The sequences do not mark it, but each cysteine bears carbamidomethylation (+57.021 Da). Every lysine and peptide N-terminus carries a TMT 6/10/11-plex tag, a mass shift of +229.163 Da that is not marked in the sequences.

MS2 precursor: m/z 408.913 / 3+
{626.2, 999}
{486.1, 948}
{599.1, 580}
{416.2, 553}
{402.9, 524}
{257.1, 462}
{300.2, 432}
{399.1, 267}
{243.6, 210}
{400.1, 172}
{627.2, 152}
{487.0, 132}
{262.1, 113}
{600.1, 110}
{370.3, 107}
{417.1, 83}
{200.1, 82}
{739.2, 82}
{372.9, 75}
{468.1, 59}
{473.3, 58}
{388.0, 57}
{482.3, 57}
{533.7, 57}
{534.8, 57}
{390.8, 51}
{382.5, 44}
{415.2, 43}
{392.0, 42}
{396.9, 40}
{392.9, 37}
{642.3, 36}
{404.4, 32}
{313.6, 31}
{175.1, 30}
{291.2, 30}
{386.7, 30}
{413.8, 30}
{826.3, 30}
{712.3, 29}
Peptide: SVPIISHSR - confident, 99%
PTMs: only the fixed ones
Chemical formula: C51[13C]4H94N15[15N]O15
Share of listed intensity explained: 88%
Cleavages seen: 7 of 8
Protein match: Ephexin-1 (Ngef, Q8CHT1)
Position in protein: 480-488
Organism: Mus musculus
Observed mass: 1223.717 Da
Peaks accounted for: 175.1 y(1), 262.1 y(2), 399.1 y(3), 200.1 y(3)(2+), 486.1 y(4), 243.6 y(4)(2+), 599.1 y(5), 300.2 y(5)(2+), 712.3 y(6), 416.2 b(2), 257.1 b(3)(2+), 626.2 b(4), 313.6 b(4)(2+), 739.2 b(5), 370.3 b(5)(2+), 826.3 b(6), 413.8 b(6)(2+), 482.3 b(7)(2+), 473.3 b(7)-18(2+), 402.9 parent-18(3+), 417.1 b(2) 13C, 487.0 y(4) 13C, 600.1 y(5) 13C, 627.2 b(4) 13C

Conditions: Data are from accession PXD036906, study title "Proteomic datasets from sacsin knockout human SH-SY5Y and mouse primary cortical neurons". Species: Mus musculus. The sample was digested using trypsin. Fragmented by CID. Expect fragment mass errors of up to 0.5 m/z.